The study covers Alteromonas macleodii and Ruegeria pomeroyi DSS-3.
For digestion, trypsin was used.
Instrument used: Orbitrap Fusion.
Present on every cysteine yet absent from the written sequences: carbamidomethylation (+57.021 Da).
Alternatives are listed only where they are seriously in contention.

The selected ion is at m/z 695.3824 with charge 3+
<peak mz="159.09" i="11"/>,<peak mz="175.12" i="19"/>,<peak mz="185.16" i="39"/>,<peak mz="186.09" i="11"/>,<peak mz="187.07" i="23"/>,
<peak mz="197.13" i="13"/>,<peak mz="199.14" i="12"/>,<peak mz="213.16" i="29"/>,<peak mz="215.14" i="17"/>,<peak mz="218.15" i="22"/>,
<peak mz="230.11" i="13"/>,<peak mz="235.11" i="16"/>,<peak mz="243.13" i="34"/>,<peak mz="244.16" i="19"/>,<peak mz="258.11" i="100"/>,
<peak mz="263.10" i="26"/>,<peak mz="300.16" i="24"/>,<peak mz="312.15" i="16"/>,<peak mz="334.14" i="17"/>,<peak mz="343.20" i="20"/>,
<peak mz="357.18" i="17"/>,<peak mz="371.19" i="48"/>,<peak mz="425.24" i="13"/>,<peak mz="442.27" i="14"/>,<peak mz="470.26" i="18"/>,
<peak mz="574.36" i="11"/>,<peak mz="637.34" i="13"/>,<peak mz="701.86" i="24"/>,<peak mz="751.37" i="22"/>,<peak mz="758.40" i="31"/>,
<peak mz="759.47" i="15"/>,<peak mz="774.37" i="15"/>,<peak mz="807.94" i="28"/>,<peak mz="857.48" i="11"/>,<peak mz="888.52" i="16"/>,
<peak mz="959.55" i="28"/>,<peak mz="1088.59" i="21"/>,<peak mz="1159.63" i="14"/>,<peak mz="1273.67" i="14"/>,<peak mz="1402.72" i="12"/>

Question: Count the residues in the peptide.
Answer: Peptide length = 21 residues.

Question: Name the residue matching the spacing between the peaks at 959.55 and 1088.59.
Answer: The separation is 129.04, consistent with glutamate (E) at residue mass 129.04.

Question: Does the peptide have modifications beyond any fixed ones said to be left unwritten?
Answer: No, none to report.

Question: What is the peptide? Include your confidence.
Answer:
  AGELVVIENAEAEGKTAALAK [confident, 99%]

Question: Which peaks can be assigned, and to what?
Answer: 258.11 is b3, 371.19 is b4, 185.16 is internal-LV-28, 243.13 is internal-EL, 758.40 is y15^2, 213.16 is internal-LV, 807.94 is y16^2, 959.55 is y10, 300.16 is internal-GEL, 701.86 is y14^2, 187.07 is internal-GE, 218.15 is y2, 1088.59 is y11, 343.20 is a4, 470.26 is b5, 357.18 is internal-IEN, 215.14 is internal-EL-28, 888.52 is y9, 759.47 is y8, 1273.67 is y13, 442.27 is a5, 1159.63 is y12, 230.11 is a3, 637.34 is y13^2, 1402.72 is y14, 199.14 is internal-VV, 857.48 is y17^2, 186.09 is internal-NA, 574.36 is y6

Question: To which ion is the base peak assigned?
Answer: The signal at m/z 258.11 corresponds to b3, namely the first 3 residues (AGE), charge 1+.